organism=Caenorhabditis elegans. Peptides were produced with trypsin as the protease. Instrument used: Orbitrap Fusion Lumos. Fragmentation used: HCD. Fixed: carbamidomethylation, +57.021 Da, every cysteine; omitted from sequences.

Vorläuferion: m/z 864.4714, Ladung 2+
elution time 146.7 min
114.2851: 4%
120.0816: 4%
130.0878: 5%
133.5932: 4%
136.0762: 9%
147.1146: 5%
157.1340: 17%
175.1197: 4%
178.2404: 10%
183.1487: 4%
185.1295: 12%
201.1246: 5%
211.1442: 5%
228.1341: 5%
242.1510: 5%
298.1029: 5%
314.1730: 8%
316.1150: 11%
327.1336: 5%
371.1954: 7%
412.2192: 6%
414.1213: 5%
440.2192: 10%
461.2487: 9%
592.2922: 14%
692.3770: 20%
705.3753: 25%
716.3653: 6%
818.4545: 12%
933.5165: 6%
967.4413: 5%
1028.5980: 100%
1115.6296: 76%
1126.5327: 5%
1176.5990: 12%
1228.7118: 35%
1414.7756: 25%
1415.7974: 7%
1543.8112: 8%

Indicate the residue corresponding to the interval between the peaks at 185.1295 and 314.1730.
The gap equals 129.0435 and corresponds to glutamate (E), which has a residue mass of 129.0426.

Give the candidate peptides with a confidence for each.
  AIEGELSPLIIMATNR [confident]

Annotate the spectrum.
175.1197 → y1
461.2487 → y4
592.2922 → y5
705.3753 → y6
818.4545 → y7
1028.5980 → y9
1115.6296 → y10
1228.7118 → y11
1414.7756 → y13
1543.8112 → y14
185.1295 → b2
314.1730 → b3
371.1954 → b4
157.1340 → a2
183.1487 → PL-CO internal
201.1246 → LS internal
211.1442 → PL internal
298.1029 → EGE-H2O internal
316.1150 → EGE internal

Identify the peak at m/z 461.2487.
The peak at m/z 461.2487 is y4: the last 4 residues (ATNR), charge 1+.